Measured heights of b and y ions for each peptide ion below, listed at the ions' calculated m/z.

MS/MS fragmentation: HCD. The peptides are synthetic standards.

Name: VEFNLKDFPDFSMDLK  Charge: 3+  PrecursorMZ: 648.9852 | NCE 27
	147.11 (4) y1
	229.12 (29) b2
	260.20 (12) y2
	476.73 (19) y8²⁺
	593.30 (8) y5
	603.30 (1) b10²⁺
	671.82 (7) y11²⁺
	728.36 (7) y12²⁺
	740.36 (12) y6
	785.38 (19) y13²⁺
	785.87 (4) b13²⁺
	846.44 (5) b7
	855.39 (11) y7
	858.92 (100) y14²⁺
	923.44 (30) y15²⁺
	952.44 (20) y8
	993.50 (8) b8
	1099.51 (5) y9
	1205.58 (3) b10
	1214.54 (9) y10
	1342.63 (2) y11

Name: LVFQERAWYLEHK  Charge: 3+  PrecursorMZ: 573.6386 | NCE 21
	147.11 (1) y1
	213.16 (18) b2
	284.17 (1) y2
	360.23 (1) b3
	422.74 (1) b7²⁺
	438.22 (1) y6²⁺
	515.78 (1) b8²⁺
	526.30 (1) y4
	551.79 (1) y8²⁺
	616.31 (3) y9²⁺
	680.34 (9) y10²⁺
	689.36 (2) y5
	753.88 (100) y11²⁺
	786.90 (1) b12²⁺
	803.41 (10) y12²⁺

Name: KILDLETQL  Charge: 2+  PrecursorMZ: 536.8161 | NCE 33
	132.10 (62) y1
	242.19 (9) b2
	260.16 (19) y2
	355.27 (30) b3
	356.72 (5) b6²⁺
	361.21 (14) y3
	407.24 (14) b7²⁺
	470.30 (44) b4
	490.25 (2) y4
	583.38 (67) b5
	712.42 (100) b6
	813.47 (39) b7
	941.53 (27) b8

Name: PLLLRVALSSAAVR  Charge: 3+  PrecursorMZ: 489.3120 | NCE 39
	175.12 (100) y1
	211.14 (19) b2
	274.19 (3) y2
	297.21 (7) b5²⁺
	324.23 (3) b3
	345.22 (7) y3
	346.74 (2) b6²⁺
	382.26 (4) b7²⁺
	416.26 (8) y4
	437.31 (1) b4
	503.29 (10) y5
	515.31 (5) y10²⁺
	571.85 (18) y11²⁺
	590.33 (20) y6
	593.41 (2) b5
	628.40 (73) y12²⁺
	684.94 (71) y13²⁺
	692.48 (1) b6
	703.41 (9) y7
	763.52 (3) b7
	774.45 (10) y8
	873.52 (11) y9
	876.60 (1) b8